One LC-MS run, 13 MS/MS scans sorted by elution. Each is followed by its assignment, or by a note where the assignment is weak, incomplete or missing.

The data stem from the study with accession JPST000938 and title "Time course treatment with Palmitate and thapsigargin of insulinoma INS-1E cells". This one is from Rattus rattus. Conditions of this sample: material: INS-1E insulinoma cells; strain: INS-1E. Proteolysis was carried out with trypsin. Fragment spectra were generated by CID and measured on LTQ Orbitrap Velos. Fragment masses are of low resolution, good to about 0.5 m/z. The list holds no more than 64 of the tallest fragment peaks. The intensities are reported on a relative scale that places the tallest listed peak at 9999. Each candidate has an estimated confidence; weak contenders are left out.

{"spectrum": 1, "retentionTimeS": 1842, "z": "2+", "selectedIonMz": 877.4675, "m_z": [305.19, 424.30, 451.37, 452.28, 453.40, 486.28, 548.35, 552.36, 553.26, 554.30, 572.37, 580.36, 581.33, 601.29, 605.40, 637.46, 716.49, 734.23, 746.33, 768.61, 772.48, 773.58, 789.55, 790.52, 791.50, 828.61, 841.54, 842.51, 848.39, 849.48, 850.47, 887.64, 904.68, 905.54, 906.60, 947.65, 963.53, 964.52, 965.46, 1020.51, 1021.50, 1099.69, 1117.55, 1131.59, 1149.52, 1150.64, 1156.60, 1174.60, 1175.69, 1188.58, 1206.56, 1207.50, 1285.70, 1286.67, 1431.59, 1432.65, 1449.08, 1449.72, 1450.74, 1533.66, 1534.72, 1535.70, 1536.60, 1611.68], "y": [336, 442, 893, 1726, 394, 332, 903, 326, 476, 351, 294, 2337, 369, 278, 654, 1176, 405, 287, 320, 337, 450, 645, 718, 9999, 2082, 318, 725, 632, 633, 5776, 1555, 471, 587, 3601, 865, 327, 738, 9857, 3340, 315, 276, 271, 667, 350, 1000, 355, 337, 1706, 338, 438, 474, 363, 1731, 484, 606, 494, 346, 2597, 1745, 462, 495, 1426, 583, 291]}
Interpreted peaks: y1 = 451.37; y2 = 548.35; y3 = 605.40; y5 = 790.52; y6 = 905.54; y7 = 1020.51; y8 = 1117.55; y9 = 1174.60; b1 = 452.28; b2 = 580.36; b3 = 637.46; b5 = 849.48; b6 = 964.52; b7 = 1021.50; b8 = 1149.52; b9 = 1206.56; y5-H2O = 772.48; y8-H2O = 1099.69; y9-H2O = 1156.60; b8-H2O = 1131.59; b9-H2O = 1188.58; a1 = 424.30; a2 = 552.36; y10-NH3 or b10-H2O = 1285.70; b2 iso1 = 581.33; y5 iso1 = 791.50; b5 iso1 = 850.47; y6 iso1 = 906.60; b6 iso1 = 965.46; b8 iso1 = 1150.64; y9 iso1 = 1175.69; b9 iso1 = 1207.50
Rank 1: [iTRAQ8plex]-FQGPDN[Deamidated]GQGPK[iTRAQ8plex]
Estimated probability: 99%
Competing matches: n/a

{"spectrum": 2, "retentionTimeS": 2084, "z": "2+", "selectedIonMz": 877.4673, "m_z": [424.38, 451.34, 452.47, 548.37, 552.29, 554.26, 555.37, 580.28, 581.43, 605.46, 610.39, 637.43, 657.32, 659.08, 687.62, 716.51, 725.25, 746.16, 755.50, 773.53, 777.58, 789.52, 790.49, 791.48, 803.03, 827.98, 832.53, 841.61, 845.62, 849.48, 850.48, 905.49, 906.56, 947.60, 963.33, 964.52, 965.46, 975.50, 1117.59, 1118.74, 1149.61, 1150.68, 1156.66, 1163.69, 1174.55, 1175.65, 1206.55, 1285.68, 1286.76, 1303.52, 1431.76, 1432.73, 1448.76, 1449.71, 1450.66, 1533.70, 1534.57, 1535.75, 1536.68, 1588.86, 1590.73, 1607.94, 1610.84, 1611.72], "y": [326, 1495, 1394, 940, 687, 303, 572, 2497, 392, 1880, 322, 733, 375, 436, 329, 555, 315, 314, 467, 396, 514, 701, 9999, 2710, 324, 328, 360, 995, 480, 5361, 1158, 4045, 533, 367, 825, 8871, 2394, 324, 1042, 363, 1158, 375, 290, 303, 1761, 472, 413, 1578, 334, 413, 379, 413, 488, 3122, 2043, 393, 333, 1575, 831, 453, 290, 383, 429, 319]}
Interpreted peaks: y1 = 451.34; y2 = 548.37; y3 = 605.46; y5 = 790.49; y6 = 905.49; y8 = 1117.59; y9 = 1174.55; b2 = 580.28; b3 = 637.43; b5 = 849.48; b6 = 964.52; b8 = 1149.61; b9 = 1206.55; b10 = 1303.52; y5-NH3 = 773.53; y9-H2O = 1156.66; b5-NH3 = 832.53; b6-NH3 = 947.60; a1 = 424.38; a2 = 552.29; b10-H2O or y10-NH3 = 1285.68; b2 iso1 = 581.43; y5 iso1 = 791.48; b5 iso1 = 850.48; y6 iso1 = 906.56; b6 iso1 = 965.46; y8 iso1 = 1118.74; b8 iso1 = 1150.68; y9 iso1 = 1175.65
Rank 1: [iTRAQ8plex]-FQGPDN[Deamidated]GQGPK[iTRAQ8plex]
Estimated probability: 98%
Competing matches: n/a

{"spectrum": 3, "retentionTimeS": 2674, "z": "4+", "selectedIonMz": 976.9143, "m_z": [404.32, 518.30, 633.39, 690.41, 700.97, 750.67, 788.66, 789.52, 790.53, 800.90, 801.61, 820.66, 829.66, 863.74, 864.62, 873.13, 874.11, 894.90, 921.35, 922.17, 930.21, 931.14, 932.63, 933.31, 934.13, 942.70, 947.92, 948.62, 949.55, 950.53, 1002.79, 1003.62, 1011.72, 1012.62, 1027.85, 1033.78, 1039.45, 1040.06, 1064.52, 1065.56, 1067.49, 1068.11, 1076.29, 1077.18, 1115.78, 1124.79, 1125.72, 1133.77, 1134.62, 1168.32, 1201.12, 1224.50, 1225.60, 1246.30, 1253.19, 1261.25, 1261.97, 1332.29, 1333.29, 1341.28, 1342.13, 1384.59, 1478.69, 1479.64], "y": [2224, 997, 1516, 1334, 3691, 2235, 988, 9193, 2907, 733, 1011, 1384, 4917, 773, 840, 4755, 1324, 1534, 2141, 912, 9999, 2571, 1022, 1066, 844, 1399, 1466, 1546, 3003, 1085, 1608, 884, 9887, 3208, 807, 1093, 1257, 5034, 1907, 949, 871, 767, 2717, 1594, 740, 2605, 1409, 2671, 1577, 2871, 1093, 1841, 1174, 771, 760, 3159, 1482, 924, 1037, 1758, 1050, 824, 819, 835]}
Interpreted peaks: y8++ = 700.97; y10++ = 800.90; y11++ = 829.66; y12++ = 873.13; y13++ = 930.21; y14++ = 1011.72; y15++ = 1076.29; y16++ = 1133.77; y19++ = 1261.25; y20++ = 1341.28; y21+++ = 947.92; y22++ = 1478.69; y23+++ = 1039.45; b1 = 404.32; b2 = 518.30; b3 = 633.39; b4 = 690.41; b5 = 789.52; b6 = 949.55; b7 = 1064.52; b8 = 1224.50; b9 = 1384.59; b14++ = 942.70; b20++ = 1253.19; b21++ = 1333.29; b5 iso1 = 790.53; b6 iso1 = 950.53; b7 iso1 = 1065.56; b8 iso1 = 1225.60
Rank 1: [iTRAQ8plex]-VNDGVC[Carbamidomethyl]DC[Carbamidomethyl]C[Carbamidomethyl]DGT[Dehydrated]DEYNSGTVC[Carbamidomethyl]ENTC[Carbamidomethyl]REK[iTRAQ8plex]
Estimated probability: 35%
Competing matches: [iTRAQ8plex]-VNDGVC[Carbamidomethyl]DC[Carbamidomethyl]C[Carbamidomethyl]D[Dehydrated]GTDEYNSGTVC[Carbamidomethyl]ENTC[Carbamidomethyl]REK[iTRAQ8plex] (35%); [iTRAQ8plex]-VNDGVC[Carbamidomethyl]DC[Carbamidomethyl]C[Carbamidomethyl]DGTD[Dehydrated]EYNSGTVC[Carbamidomethyl]ENTC[Carbamidomethyl]REK[iTRAQ8plex] (10%)

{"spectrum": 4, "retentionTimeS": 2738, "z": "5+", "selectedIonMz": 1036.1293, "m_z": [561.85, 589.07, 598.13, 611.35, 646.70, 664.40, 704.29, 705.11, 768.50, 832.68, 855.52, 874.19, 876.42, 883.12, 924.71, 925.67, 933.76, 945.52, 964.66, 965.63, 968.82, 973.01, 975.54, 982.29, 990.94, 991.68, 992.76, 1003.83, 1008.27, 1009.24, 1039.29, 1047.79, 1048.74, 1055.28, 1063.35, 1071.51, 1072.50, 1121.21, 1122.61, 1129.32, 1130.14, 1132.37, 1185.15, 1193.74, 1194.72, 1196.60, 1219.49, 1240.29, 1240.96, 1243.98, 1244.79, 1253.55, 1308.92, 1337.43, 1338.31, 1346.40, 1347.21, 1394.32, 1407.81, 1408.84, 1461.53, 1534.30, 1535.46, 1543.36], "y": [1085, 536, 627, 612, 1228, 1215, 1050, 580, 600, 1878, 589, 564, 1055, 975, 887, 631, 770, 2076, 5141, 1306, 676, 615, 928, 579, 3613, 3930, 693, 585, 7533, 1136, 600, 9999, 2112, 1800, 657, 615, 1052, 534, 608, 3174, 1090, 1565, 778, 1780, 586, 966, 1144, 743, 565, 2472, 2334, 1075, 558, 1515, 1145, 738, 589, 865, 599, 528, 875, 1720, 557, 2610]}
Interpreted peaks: y2 = 611.35; y30+++ = 1219.49; b14++ = 975.54
Rank 1: DK[iTRAQ8plex]TM[Oxidation]QLLEELVSELQLTDPVSSGVTHMDNPPYYRITSGC[Carbamidomethyl]K[iTRAQ8plex]
Estimated probability: 65%
Competing matches: [iTRAQ8plex]-ATDPGC[Carbamidomethyl]RLC[Carbamidomethyl]HFMGAAMVFFGLC[Carbamidomethyl]PLLLGAAMAAERFVGITRPFSR (10%)

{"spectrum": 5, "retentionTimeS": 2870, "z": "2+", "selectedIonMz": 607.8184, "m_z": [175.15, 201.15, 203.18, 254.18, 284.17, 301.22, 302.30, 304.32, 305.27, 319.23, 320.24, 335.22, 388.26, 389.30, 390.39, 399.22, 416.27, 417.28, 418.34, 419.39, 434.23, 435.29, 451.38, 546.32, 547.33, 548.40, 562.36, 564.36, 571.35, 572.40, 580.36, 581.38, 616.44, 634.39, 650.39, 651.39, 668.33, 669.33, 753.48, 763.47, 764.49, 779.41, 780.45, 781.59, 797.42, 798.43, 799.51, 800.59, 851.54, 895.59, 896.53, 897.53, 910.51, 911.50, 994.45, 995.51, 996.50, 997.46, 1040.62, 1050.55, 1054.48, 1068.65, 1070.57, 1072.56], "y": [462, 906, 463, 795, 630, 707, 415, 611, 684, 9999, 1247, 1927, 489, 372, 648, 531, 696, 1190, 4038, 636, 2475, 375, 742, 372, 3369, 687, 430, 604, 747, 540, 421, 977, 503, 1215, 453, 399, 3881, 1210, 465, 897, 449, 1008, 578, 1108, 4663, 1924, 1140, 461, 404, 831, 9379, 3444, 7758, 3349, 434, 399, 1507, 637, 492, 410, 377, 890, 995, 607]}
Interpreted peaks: y1 = 175.15; y3 = 319.23; y4 = 434.23; y5 = 581.38; y6 = 668.33; y7 = 797.42; y7++ = 399.22; b1 = 418.34; b2 = 547.33; b3 = 634.39; b4 = 781.59; b5 = 896.53; b7 = 1040.62; y3-H2O = 301.22; y4-H2O = 416.27; y4-NH3 = 417.28; y5-NH3 = 564.36; y6-H2O = 650.39; y7-H2O = 779.41; b3-H2O = 616.44; b4-H2O = 763.47; a1 = 390.39; a4 = 753.48; b1 iso1 = 419.39; y4 iso1 = 435.29; b2 iso1 = 548.40; y6 iso1 = 669.33; b4-H2O iso1 = 764.49; y7 iso1 = 798.43; b5 iso1 = 897.53
Rank 1: [iTRAQ8plex]-LESFN[Deamidated]GSR
Estimated probability: 99%
Competing matches: n/a

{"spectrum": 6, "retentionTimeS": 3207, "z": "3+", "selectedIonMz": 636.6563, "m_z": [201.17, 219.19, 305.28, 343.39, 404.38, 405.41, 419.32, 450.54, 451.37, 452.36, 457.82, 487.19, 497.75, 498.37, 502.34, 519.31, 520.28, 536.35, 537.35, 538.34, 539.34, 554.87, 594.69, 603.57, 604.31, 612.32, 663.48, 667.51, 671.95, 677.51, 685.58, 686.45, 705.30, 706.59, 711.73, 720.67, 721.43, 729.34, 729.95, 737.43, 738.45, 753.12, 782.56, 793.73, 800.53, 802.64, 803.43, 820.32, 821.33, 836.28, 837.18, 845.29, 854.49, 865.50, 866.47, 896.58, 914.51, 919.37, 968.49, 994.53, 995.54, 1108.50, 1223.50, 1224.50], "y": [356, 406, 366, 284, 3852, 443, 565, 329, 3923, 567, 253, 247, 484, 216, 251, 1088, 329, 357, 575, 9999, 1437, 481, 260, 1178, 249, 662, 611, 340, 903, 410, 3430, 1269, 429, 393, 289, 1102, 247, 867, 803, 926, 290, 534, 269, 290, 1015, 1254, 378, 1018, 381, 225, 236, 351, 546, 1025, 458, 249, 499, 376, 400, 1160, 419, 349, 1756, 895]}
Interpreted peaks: y1 = 451.37; y2 = 538.34; y3 = 685.58; y3++ = 343.39; y4 = 800.53; y5 = 914.51; y5++ = 457.82; y9++ = 753.12; b1 = 404.38; b2 = 519.31; b3 = 737.43; b4 = 865.50; b5 = 994.53; b5++ = 497.75; b6 = 1108.50; b6++ = 554.87; b7 = 1223.50; b7++ = 612.32; b9++ = 729.34; y3-H2O = 667.51; y4-H2O = 782.56; b7-H2O++ = 603.57; b9-H2O++ = 720.67; b1 iso1 = 405.41; y1 iso1 = 452.36; b2 iso1 = 520.28; y2 iso1 = 539.34; y3 iso1 = 686.45; b3 iso1 = 738.45; b4 iso1 = 866.47; b5 iso1 = 995.54; b7 iso1 = 1224.50
Rank 1: [iTRAQ8plex]-VDW[Dioxidation]QENDFSK[iTRAQ8plex]
Estimated probability: 90%
Competing matches: n/a

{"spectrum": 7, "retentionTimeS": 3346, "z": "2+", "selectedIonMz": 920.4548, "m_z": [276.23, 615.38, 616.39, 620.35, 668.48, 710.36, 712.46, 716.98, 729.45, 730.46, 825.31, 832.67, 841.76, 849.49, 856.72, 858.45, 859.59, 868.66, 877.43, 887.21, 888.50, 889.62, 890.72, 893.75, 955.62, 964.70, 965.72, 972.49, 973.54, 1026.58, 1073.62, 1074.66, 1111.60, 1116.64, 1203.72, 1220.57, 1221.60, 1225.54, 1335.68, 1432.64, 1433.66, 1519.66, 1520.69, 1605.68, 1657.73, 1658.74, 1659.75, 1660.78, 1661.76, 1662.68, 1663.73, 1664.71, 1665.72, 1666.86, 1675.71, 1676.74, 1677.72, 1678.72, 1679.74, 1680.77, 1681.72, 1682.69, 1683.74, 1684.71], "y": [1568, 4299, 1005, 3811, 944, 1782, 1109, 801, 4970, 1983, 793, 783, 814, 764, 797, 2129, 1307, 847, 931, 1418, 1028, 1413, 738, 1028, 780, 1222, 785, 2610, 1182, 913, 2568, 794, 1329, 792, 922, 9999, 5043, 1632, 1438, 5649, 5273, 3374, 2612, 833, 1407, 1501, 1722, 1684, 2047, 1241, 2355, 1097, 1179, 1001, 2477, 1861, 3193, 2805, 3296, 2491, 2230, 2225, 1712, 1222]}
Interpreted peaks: no assignments
Rank 1: none found

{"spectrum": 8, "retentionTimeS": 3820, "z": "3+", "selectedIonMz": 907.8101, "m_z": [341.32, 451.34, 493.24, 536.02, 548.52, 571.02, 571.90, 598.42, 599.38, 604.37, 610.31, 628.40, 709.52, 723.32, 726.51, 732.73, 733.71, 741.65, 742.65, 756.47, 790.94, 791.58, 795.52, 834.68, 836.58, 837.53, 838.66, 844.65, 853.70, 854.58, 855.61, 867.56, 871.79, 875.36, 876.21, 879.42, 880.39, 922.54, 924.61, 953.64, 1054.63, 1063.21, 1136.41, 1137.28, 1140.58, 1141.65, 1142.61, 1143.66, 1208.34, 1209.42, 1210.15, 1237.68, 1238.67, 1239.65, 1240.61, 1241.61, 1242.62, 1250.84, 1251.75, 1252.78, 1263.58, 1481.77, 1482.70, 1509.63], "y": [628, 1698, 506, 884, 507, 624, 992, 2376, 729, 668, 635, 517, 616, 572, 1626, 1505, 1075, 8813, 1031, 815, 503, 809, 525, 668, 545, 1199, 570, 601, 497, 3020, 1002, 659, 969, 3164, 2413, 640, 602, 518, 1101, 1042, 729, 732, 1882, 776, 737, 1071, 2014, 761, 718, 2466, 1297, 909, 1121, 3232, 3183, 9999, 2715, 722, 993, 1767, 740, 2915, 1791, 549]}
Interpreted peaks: no assignments
Rank 1: no peptide assigned

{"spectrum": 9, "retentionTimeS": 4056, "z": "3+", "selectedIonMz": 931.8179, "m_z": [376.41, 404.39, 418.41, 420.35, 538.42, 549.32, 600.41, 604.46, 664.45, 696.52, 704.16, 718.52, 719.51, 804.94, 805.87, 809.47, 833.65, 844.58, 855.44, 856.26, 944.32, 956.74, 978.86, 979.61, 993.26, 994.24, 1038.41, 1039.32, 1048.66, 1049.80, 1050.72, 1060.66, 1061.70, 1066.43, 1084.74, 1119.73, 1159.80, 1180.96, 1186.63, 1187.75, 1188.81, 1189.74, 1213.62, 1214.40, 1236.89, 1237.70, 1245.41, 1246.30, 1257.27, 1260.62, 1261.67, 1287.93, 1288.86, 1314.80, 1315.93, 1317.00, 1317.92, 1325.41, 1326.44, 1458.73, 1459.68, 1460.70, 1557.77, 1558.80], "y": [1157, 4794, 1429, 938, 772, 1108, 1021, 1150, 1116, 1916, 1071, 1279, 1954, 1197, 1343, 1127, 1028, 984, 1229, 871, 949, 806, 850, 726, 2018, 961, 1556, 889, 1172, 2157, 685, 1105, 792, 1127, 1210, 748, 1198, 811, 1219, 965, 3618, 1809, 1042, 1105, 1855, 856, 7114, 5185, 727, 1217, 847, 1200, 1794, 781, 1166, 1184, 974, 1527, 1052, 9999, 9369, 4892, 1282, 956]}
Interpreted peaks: y2 = 538.42; y4 = 696.52; y5 = 809.47; y6 = 956.74; y7 = 1084.74; y10++ = 704.16; y16++ = 1038.41; y19++ = 1188.81; b1 = 418.41; b3 = 604.46; b4 = 719.51; b5 = 833.65; b7 = 1060.66; b8 = 1159.80; b13++ = 855.44; b15++ = 993.26; b16++ = 1049.80; b18-H2O++ = 1119.73; b7 iso1 = 1061.70
Rank 1: [iTRAQ8plex]-LGEDNINVVEGNEQFISASK[iTRAQ8plex], carrying a sodium ion in place of a proton (+21.982 Da) at an undetermined site
Estimated probability: 40%
Competing matches: n/a

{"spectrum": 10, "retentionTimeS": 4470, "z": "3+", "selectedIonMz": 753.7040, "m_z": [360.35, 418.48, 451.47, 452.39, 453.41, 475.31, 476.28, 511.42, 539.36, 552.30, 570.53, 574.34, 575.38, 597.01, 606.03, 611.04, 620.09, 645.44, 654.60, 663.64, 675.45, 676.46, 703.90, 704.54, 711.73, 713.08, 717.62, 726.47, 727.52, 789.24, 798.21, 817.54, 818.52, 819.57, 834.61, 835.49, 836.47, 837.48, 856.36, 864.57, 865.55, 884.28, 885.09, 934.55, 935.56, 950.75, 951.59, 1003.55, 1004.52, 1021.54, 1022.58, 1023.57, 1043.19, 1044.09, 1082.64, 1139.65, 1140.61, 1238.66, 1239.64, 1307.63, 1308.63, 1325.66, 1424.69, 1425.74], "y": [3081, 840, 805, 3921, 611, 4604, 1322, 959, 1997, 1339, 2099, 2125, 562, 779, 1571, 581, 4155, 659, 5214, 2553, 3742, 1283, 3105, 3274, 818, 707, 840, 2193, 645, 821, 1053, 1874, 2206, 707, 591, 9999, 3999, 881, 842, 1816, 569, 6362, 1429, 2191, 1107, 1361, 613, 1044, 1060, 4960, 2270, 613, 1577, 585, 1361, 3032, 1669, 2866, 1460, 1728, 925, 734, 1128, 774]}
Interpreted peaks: y3 = 360.35; y4 = 475.31; y5 = 574.34; y6 = 675.45; y7 = 835.49; y7++ = 418.48; y8 = 934.55; y9 = 1021.54; b1 = 452.39; b2 = 539.36; b5 = 864.57; b6 = 1082.64; b7 = 1139.65; b7++ = 570.53; b8 = 1238.66; b8++ = 620.09; b9 = 1325.66; b9++ = 663.64; b10 = 1424.69; b10++ = 713.08; b14++ = 950.75; b16++ = 1043.19; y7-H2O = 817.54; y7-NH3 = 818.52; y9-H2O = 1003.55; y9-NH3 = 1004.52; b8-H2O++ = 611.04; b9-H2O++ = 654.60; b10-H2O++ = 703.90; b12-H2O++ = 834.61; b13-H2O++ = 884.28; a2 or y9++ = 511.42; b1 iso1 = 453.41; y4 iso1 = 476.28; y5 iso1 = 575.38; y6 iso1 = 676.46; y7-NH3 iso1 = 819.57; y7 iso1 = 836.47; b5 iso1 = 865.55; y8 iso1 = 935.56; y9 iso1 = 1022.58; b7 iso1 = 1140.61; b8 iso1 = 1239.64; b10 iso1 = 1425.74
Rank 1: [iTRAQ8plex]-FSPDLW[Dioxidation]GVSVC[Carbamidomethyl]TVDGQR
Estimated probability: 90%
Competing matches: n/a

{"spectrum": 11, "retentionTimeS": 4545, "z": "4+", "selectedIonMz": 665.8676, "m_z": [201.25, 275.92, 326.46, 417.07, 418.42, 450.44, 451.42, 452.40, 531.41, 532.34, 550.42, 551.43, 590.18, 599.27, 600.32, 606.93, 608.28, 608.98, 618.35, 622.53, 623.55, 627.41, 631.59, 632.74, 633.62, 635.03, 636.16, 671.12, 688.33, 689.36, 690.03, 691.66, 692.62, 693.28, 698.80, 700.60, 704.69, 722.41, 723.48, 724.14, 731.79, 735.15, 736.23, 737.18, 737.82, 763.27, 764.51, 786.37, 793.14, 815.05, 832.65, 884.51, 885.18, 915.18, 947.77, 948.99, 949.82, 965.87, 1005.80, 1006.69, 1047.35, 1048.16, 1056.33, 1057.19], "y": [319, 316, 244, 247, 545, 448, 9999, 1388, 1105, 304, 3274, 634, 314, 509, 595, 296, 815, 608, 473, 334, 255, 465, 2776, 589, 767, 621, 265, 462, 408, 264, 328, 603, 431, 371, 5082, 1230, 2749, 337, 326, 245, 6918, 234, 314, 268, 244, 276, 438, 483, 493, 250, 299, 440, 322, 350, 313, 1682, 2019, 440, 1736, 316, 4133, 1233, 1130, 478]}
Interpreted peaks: y1 = 451.42; y2 = 550.42; y4 = 764.51; y8++ = 608.28; y10++ = 700.60; y12++ = 793.14; y14++ = 915.18; b1 = 418.42; b2 = 531.41; b5 = 832.65; b6 = 947.77; b9++ = 631.59; b14++ = 884.51; b15++ = 948.99; b16++ = 1005.80; b17++ = 1056.33; b17-H2O++ = 1047.35; y1 iso1 = 452.40; b2 iso1 = 532.34; y2 iso1 = 551.43
Rank 1: [iTRAQ8plex]-LISLTDENALAGNEELTVK[iTRAQ8plex] and a sodium ion in place of a proton (+21.982 Da), position not fixed by the fragments
Estimated probability: 90%
Competing matches: n/a

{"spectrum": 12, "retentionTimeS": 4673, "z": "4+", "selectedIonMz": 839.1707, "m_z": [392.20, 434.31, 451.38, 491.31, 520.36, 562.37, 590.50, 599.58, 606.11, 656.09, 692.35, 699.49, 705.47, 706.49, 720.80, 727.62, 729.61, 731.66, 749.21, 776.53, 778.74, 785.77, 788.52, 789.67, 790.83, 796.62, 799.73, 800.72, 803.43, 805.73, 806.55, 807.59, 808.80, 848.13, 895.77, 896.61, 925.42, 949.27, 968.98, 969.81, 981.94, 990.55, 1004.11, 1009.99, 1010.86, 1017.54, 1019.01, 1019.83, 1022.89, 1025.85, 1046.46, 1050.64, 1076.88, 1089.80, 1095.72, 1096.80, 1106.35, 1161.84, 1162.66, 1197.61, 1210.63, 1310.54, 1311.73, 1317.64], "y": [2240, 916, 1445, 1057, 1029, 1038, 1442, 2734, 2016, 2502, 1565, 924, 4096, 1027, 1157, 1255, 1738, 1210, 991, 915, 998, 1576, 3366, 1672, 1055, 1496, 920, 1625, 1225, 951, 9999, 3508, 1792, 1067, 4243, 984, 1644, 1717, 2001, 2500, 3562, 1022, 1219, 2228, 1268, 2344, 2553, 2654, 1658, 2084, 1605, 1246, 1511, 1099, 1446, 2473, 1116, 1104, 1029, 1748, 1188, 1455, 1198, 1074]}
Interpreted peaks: y8 = 1317.64; y10++ = 949.27; y11++ = 1022.89; b1 = 434.31; b4 = 705.47; b5 = 806.55; b7 = 1050.64; b8 = 1197.61; b9 = 1310.54; b10++ = 729.61; b12++ = 1019.01; b13++ = 1076.88; b15++ = 1161.84; b5-H2O = 788.52; b4 iso1 = 706.49; b5-H2O iso1 = 789.67; b5 iso1 = 807.59; b9 iso1 = 1311.73
Rank 1: [iTRAQ8plex]-EDGVTPFM[Oxidation]IFFK[iTRAQ8plex]DGLEM[Dioxidation]EK[iTRAQ8plex]C[Carbamidomethyl]
Estimated probability: 80%
Competing matches: [iTRAQ8plex]-EDGVTP[Oxidation]FMIFFK[iTRAQ8plex]DGLEM[Dioxidation]EK[iTRAQ8plex]C[Carbamidomethyl] (5%)

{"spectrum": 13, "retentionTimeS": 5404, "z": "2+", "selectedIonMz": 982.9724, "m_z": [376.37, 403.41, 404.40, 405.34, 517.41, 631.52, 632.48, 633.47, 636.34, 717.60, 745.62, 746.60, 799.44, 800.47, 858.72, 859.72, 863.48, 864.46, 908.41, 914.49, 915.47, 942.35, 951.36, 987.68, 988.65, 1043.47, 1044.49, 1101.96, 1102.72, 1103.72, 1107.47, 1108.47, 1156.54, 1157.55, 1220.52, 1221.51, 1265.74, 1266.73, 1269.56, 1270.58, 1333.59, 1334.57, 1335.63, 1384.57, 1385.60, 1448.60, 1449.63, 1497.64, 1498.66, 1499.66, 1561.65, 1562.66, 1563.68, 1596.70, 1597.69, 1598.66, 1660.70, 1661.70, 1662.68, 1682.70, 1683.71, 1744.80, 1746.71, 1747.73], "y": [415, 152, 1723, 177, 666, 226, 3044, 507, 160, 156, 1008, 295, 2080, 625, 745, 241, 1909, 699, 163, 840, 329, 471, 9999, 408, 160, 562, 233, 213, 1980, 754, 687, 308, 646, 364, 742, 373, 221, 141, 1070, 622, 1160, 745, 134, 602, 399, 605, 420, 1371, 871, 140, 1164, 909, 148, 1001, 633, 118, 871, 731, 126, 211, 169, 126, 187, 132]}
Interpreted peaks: y5 = 863.48; y7 = 1107.47; y8 = 1220.52; y9 = 1333.59; y10 = 1448.60; y11 = 1561.65; b1 = 404.40; b2 = 517.41; b3 = 632.48; b4 = 745.62; b5 = 858.72; b6 = 987.68; b7 = 1102.72; b8 = 1265.74; a1 = 376.37; b1 iso1 = 405.34; b3 iso1 = 633.47; b4 iso1 = 746.60; b5 iso1 = 859.72; y5 iso1 = 864.46; b6 iso1 = 988.65; b7 iso1 = 1103.72; y7 iso1 = 1108.47; y8 iso1 = 1221.51; b8 iso1 = 1266.73; y9 iso1 = 1334.57; y10 iso1 = 1449.63; y11 iso1 = 1562.66
Rank 1: [iTRAQ8plex]-VLDILEDYC[Carbamidomethyl]M[Oxidation]W[Dioxidation]R
Estimated probability: 90%
Competing matches: n/a